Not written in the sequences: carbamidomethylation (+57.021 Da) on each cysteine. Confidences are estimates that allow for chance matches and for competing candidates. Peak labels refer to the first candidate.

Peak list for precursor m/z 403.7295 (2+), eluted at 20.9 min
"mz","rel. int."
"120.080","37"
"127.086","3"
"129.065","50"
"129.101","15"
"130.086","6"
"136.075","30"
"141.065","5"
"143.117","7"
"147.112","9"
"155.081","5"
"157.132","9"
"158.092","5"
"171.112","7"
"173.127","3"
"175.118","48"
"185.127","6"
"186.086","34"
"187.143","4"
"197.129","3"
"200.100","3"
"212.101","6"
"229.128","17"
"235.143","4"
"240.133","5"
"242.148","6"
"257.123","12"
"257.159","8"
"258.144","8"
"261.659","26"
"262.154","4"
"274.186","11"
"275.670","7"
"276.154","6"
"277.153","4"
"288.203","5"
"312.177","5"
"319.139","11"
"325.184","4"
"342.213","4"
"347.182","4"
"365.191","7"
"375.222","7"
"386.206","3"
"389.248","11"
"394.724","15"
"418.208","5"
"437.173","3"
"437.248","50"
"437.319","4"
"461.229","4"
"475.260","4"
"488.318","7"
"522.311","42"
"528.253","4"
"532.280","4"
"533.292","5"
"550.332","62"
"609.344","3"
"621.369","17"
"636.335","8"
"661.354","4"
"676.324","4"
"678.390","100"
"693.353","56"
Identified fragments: 129.065 (b2), 136.075 (Y immonium), 157.132 (int. AL-CO), 158.092 (a3), 175.118 (y1), 185.127 (int. AL), 186.086 (b3), 200.100 (int. AGA), 229.128 (a4), 242.148 (int. GAL), 257.123 (b4), 257.159 (y2-NH3), 274.186 (y2), 275.670 (y4 2+), 277.153 (int. LY), 394.724 (parent-H2O 2+), 437.248 (y3), 550.332 (y4), 621.369 (y5), 678.390 (y6)
Rank 1: GAGALYVR
Confidence in the match: 99%
Elemental formula: C36H59N11O10
Theoretical neutral mass: 805.4446 Da
Error: -0.2 ppm
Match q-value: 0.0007
Source protein: cysteine desulfurase (nfs-1, O61741)
Protein positions: 219-226

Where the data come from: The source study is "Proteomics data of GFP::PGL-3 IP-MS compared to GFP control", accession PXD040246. Derived from Caenorhabditis elegans. Sample details: material: embryos; treatment: heat stress (26 °C); extract: GFP-Trap immunoprecipitation. Protease for the digest: trypsin. Data were collected with HCD fragmentation on Orbitrap Exploris 480.